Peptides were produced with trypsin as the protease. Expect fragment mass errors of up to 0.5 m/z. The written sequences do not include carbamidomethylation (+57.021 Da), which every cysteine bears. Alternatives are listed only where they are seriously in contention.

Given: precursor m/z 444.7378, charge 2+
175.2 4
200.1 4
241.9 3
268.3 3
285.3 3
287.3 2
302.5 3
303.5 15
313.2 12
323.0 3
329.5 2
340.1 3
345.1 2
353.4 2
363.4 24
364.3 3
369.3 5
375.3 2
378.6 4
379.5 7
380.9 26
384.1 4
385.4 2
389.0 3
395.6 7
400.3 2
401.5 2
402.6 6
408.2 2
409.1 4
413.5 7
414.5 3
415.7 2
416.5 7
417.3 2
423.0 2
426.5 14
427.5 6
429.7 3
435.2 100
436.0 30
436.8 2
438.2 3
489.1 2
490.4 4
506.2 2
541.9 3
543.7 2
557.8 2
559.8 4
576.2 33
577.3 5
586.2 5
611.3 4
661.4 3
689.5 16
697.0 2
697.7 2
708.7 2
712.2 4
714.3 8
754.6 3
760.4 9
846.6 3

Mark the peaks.
175.2 = y1 +R, 303.5 = y2 +Q, 576.2 = y4 +CI, 689.5 = y5 +L, 760.4 = y6 +A, 380.9 = y6(2+), 200.1 = b3 +GAA, 313.2 = b4 +L, 586.2 = b6 +CI, 714.3 = b7 +Q, 577.3 = y4 M+1

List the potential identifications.
GAALCIQR
Match confidence: very high, 99%
Competing matches: n/a